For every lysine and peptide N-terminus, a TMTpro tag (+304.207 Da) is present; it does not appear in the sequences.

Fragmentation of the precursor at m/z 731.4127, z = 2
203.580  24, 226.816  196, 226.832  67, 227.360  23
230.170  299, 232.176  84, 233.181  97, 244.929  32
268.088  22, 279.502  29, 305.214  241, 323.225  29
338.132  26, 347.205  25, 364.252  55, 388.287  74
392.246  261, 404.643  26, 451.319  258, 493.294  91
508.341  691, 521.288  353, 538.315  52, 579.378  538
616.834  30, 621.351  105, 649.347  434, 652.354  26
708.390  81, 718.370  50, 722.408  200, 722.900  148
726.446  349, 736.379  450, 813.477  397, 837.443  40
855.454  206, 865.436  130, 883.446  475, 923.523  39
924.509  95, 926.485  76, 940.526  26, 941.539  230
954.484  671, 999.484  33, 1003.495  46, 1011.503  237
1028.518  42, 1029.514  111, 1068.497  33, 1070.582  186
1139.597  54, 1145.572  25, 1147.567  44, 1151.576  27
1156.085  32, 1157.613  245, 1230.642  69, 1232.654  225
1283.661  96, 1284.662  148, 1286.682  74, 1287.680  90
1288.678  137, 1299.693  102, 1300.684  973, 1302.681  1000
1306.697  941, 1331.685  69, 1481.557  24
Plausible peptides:
1. SEQSFAGK | firm
Chemical formula: C52[13C]14H106N12[15N]4O20
Error: -0.8 ppm
Explained intensity: 54%
Cleavages seen: 7 of 7
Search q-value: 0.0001
Protein match: Arginine N-succinyltransferase (astA, Q6MRF7)
Location: 42-49
Taxon: Bdellovibrio bacteriovorus
Fragment annotation: y1+ +K (451.319), y2+ +G (508.341), y3+ +A (579.378), y4+ +F (726.446), y5+ +S (813.477), y6+ +Q (941.539), y7+ +E (1070.582), b1+ +S (392.246), b2+ +E (521.288), b3+ +Q (649.347), b4+ +S (736.379), b5+ +F (883.446), b6+ +A (954.484), b7+ +G (1011.503), y6-H2O+ (923.523), y6-NH3+ (924.509), b4-H2O+ (718.370), b5-H2O+ (865.436), a1+ (364.252), a2+ (493.294), a3+ (621.351), a5+ (855.454), a6+ (926.485), parent-H2O++ (722.408), parent-NH3++ (722.900), cleaved tag (305.214)

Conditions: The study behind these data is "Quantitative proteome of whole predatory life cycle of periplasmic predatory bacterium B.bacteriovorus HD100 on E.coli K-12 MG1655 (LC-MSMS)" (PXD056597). This one is from Bdellovibrio bacteriovorus HD100. Recorded for this sample: strain: HD100 and K-12 MG1655; material: cell pellet; genotype: wild type; medium: Ca/HEPES buffer. Cleavage enzyme: trypsin. Spectra from Orbitrap Fusion Lumos.